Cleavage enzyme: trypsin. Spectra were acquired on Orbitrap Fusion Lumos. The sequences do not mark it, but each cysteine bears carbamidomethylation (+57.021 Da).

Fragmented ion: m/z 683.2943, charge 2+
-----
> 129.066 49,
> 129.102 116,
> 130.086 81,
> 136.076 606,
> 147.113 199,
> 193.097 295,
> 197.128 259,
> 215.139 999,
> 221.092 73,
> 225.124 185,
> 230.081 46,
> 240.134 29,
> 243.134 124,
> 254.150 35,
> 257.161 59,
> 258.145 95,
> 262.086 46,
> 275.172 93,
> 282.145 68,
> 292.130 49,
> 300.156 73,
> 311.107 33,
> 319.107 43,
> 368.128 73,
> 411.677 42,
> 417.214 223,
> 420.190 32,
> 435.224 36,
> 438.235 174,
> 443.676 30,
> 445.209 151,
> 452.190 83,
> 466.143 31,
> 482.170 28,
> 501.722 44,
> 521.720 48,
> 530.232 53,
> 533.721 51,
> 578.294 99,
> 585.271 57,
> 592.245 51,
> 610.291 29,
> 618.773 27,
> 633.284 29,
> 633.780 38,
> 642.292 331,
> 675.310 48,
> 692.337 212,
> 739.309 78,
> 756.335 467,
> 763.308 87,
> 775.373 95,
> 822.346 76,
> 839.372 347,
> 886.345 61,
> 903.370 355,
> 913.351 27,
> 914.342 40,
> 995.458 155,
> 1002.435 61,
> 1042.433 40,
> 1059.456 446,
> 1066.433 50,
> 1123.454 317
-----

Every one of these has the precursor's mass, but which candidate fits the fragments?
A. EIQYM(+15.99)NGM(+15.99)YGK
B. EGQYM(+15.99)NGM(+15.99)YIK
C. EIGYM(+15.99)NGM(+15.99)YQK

C
b and y ions matched: 4 for A, 2 for B and 14 for C.

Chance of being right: 99%
Marked peaks:
147.113,y1
275.172,y2
438.235,y3
585.271,y4
642.292,y5
756.335,y6
903.370,y7
452.190,y7++
1066.433,y8
533.721,y8++
1123.454,y9
618.773,y10++
243.134,b2
300.156,b3
129.102,y1-H2O
130.086,y1-NH3
257.161,y2-H2O
258.145,y2-NH3
578.294,y5-CH4SO
692.337,y6-CH4SO
739.309,y6-NH3
839.372,y7-CH4SO
886.345,y7-NH3
420.190,y7-CH4SO++
443.676,y7-NH3++
1002.435,y8-CH4SO
501.722,y8-CH4SO++
1059.456,y9-CH4SO
225.124,b2-H2O
282.145,b3-H2O
445.209,b4-H2O
592.245,b5-H2O
763.308,b7-H2O
215.139,a2
193.097,internal-GY-CO
221.092,internal-GY
262.086,internal-M(+15.99)N
292.130,internal-YQ
311.107,internal-YM(+15.99)
319.107,internal-M(+15.99)NG
368.128,internal-GYM(+15.99)
466.143,internal-M(+15.99)NGM(+15.99)
482.170,internal-GYM(+15.99)N
136.076,immonium Y